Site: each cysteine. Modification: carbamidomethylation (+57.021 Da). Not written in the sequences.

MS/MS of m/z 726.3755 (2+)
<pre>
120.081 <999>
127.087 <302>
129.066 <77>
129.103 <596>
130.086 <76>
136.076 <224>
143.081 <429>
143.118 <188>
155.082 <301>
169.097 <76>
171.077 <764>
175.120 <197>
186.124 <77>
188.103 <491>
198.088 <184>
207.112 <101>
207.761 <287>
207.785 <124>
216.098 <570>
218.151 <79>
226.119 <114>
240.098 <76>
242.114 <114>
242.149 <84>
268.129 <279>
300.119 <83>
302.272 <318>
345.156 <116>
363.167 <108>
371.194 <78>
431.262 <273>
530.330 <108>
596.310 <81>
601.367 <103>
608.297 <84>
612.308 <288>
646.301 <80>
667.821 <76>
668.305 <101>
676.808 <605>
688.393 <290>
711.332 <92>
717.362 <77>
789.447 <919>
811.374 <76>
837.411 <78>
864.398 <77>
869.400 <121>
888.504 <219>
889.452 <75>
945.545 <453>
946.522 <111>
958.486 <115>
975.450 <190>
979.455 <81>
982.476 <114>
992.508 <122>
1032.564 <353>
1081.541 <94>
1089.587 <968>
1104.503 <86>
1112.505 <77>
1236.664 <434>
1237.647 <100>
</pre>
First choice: NTFGSGVTSAVNVAK
Conf.: near certain
Could also be: n/a
Chemical formula: C62H102N18O22
Calculated monoisotopic mass: 1450.7416 Da
Mass error: -3.6 ppm
Intensity explained: 51%
Bond coverage: 11 of 14
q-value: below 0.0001
Source protein: Perilipin-4 (PLIN4, Q96Q06)
Location: 665-679
Protein's organism: Homo sapiens
Order not fixed by the main ion series: N1-T2, N12-V13, A14-K15
Marked peaks: [(120.081, "imm(F)"), (1089.587, "y12"), (789.447, "y8"), (129.103, "y1-H2O"), (216.098, "b2"), (188.103, "a2"), (945.545, "y10"), (1236.664, "y13"), (1032.564, "y11"), (688.393, "y7"), (431.262, "y4"), (888.504, "y9"), (198.088, "b2-H2O"), (345.156, "b3-H2O"), (530.330, "y5"), (363.167, "b3"), (601.367, "y6"), (218.151, "y2"), (717.362, "parent-H2O^2+"), (130.086, "y1-NH3")]

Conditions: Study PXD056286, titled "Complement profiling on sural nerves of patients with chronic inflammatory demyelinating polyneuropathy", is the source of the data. The sample was taken from Homo sapiens. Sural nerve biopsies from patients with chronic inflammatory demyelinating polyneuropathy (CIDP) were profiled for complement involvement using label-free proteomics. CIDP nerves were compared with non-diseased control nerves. The sample: material: sural nerve. Enzymatic digestion was performed using trypsin. The measurements used Q Exactive HF as the mass spectrometer and HCD for fragmentation.